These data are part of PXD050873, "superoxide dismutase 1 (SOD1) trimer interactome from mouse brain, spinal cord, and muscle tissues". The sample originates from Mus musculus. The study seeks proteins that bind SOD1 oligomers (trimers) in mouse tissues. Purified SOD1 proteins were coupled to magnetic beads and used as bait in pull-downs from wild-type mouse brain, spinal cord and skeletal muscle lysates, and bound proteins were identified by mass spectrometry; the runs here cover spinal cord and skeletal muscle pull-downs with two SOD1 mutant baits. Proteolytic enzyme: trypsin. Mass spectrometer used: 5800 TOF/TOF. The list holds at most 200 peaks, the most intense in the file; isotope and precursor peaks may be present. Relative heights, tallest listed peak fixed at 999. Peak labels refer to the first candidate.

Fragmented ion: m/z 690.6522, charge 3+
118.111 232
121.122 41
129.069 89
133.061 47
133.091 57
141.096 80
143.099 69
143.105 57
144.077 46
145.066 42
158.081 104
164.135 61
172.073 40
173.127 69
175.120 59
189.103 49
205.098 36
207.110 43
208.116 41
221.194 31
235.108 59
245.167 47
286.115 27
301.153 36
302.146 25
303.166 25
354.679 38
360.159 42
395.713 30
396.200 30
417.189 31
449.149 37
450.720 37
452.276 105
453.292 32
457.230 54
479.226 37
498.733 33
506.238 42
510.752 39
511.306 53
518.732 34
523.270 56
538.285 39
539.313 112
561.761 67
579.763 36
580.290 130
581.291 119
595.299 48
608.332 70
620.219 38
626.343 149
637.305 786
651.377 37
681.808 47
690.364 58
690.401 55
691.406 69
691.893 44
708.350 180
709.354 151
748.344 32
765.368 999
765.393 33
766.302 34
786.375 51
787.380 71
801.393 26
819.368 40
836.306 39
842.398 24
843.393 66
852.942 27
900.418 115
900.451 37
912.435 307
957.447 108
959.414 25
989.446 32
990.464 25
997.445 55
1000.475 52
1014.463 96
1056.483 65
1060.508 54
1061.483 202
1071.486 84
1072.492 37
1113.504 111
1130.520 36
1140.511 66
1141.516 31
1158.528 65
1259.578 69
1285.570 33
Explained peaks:
118.111  reporter
121.122  reporter
172.073  GGG internal
175.120  y1
205.098  FG internal
235.108  SF internal
302.146  y3-17
354.679  y8^2+
452.276  b1
506.238  y5-17
523.270  y5
539.313  b2
580.290  y6
608.332  b3-18
626.343  b3
637.305  y7
708.350  y8
709.354  y8 M+1
748.344  y9-17
765.368  y9
786.375  b4
843.393  b5
900.418  b6
912.435  y10
957.447  b7
1014.463  b8
1056.483  y12
1071.486  b9
1072.492  b9 M+1
1113.504  y13
1130.520  a10
1140.511  b10-18
1141.516  b10-18 M+1
1158.528  b10
Interpretation: (itraq8)-FSSC(cam)GGGGGSFGAGGGFGSR (0.99)
PTMs: an iTRAQ 8-plex tag on the N-terminus and carbamidomethylation on C4
Elemental formula: C80[13C]7H128N27[15N]O29S
Cleavages seen: 16 of 19
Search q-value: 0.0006
Measured neutral mass: 2068.935 Da